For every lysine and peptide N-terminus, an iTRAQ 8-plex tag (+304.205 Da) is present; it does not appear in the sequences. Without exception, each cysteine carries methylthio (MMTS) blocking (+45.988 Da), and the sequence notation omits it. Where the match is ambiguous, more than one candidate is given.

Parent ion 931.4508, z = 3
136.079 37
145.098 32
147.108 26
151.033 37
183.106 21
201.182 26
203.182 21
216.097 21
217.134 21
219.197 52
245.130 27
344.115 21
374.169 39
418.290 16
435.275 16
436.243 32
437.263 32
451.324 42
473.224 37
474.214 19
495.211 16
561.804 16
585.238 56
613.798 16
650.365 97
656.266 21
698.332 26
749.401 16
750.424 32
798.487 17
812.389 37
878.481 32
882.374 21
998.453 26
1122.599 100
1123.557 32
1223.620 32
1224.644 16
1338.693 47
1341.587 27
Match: MCINSVGNGDIDTPFEVSQFLR [high]
PTMs: only the fixed ones
Formula: C113[13C]7H190N31[15N]O38S3
Monoisotopic mass: 2791.3286 Da
Explained intensity: 46%
Bond coverage: 10 of 21
Order not fixed by the main ion series: M1-C2, S5-D10, P14-F15, E16-V17, S18-Q19, F20-R22
Marked peaks:
136.079 37 unknown
145.098 32 unknown
147.108 26 unknown
151.033 37 unknown
183.106 21 unknown
201.182 26 unknown
203.182 21 unknown
216.097 21 internal SQ
217.134 21 internal PF-CO
219.197 52 unknown
245.130 27 internal PF
344.115 21 unknown
374.169 39 unknown
418.290 16 unknown
435.275 16 y3
436.243 32 unknown
437.263 32 unknown
451.324 42 unknown
473.224 37 unknown
474.214 19 unknown
495.211 16 unknown
561.804 16 y9^2
585.238 56 b2
613.798 16 unknown
650.365 97 y5
656.266 21 unknown
698.332 26 b3
749.401 16 unknown
750.424 32 unknown
798.487 17 unknown
812.389 37 b4
878.481 32 y7
882.374 21 b5-NH3
998.453 26 unknown
1122.599 100 y9
1123.557 32 unknown
1223.620 32 y10
1224.644 16 unknown
1338.693 47 y11
1341.587 27 b10

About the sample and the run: Species of origin: Homo sapiens. Sample conditions: strain: Calu-3; material: cells. The digesting enzyme was trypsin. Instrument | TripleTOF 5600.